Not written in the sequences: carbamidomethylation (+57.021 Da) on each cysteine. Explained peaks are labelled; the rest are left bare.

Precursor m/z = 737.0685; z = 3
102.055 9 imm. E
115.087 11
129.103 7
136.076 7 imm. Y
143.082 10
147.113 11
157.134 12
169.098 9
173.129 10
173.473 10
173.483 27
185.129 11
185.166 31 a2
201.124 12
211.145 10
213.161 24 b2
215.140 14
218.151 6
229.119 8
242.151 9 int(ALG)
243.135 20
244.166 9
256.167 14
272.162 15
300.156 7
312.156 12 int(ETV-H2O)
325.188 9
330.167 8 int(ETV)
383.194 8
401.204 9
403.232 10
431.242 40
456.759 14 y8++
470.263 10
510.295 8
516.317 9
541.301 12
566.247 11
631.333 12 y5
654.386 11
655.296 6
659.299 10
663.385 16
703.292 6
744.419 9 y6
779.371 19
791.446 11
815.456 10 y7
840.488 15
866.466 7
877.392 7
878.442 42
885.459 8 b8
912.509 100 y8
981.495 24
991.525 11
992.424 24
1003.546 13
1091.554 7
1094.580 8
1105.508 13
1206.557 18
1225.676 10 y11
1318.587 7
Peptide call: LVVEDETVVEAIPALGYVHR
Chance of being right: 0.90
Next best: none
Modifications: none | Molecular formula: C100H161N25O31 | Theoretical neutral mass: 2208.1790 Da | Mass error: +2.1 ppm | Cleavages seen: 7 of 19 | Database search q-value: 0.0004 | Taxon: Nitratidesulfovibrio vulgaris | Measured neutral mass: 2208.184 Da | Residues the ladder does not order: L1-V2, V3-V8, E10-I12, G16-R20
Further peaks fit a co-eluting peptide: LGEHNIDVLEGNEQFINAAK (3+, m/z 737.71): y1 147.113, y2 218.151, b3 300.156, y4 403.232, y5 516.317, y6 663.385, b7 779.371, y7 791.446, b8 878.442, b9 991.525, y10 1091.554

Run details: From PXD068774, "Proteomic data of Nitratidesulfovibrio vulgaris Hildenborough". Sample organism: Nitratidesulfovibrio vulgaris str. Hildenborough. Digestion of the proteins employed trypsin. Instrument used: Orbitrap Fusion. Fragmentation used: HCD.